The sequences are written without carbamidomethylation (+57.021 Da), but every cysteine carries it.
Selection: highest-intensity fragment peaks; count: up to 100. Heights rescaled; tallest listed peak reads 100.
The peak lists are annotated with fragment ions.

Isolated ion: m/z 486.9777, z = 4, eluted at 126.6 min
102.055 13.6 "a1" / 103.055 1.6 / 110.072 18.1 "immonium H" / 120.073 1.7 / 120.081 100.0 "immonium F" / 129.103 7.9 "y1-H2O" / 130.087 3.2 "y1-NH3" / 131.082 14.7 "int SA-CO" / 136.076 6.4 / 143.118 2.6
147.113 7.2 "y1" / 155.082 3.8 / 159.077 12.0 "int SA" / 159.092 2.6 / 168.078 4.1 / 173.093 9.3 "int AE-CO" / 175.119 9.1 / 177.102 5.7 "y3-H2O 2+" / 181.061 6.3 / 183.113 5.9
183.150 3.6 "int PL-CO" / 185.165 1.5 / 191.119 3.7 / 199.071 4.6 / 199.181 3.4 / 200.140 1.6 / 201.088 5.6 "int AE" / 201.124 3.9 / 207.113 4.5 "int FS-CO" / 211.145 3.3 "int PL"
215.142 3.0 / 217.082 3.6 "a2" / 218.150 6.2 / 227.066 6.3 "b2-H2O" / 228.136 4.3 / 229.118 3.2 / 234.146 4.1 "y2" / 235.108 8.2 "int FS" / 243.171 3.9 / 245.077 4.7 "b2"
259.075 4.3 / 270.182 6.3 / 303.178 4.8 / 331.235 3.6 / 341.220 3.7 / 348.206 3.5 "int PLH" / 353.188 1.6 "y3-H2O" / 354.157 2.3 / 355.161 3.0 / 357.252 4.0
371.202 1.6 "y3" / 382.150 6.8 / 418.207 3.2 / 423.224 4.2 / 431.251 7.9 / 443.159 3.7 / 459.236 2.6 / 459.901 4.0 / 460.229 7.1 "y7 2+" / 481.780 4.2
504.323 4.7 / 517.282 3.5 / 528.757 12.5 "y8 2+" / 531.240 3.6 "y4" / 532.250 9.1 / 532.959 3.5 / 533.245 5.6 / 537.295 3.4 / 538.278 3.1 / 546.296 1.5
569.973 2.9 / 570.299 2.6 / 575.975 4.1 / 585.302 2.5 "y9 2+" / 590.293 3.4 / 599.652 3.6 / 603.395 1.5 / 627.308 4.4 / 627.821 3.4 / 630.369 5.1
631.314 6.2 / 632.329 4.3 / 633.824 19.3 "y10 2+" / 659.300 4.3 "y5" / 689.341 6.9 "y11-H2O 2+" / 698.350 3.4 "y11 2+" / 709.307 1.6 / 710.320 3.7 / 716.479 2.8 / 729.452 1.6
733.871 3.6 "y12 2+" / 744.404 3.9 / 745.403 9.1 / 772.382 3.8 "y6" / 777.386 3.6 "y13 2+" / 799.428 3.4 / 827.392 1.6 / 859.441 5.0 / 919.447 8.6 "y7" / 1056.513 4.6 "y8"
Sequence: EDFSAEPLHFLQCHSK
Certainty: 0.99
Precursor mass error: -1.0 ppm; Intensity explained: 56%; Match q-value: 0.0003; Observed mass: 1943.882 Da; Order not shown by the fragments: E1-D2

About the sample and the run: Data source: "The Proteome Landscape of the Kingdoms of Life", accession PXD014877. Recorded for this sample: organism: Gallus gallus; fraction: high-pH fraction 7. Digestion was done with trypsin. Setup: Q Exactive, HCD.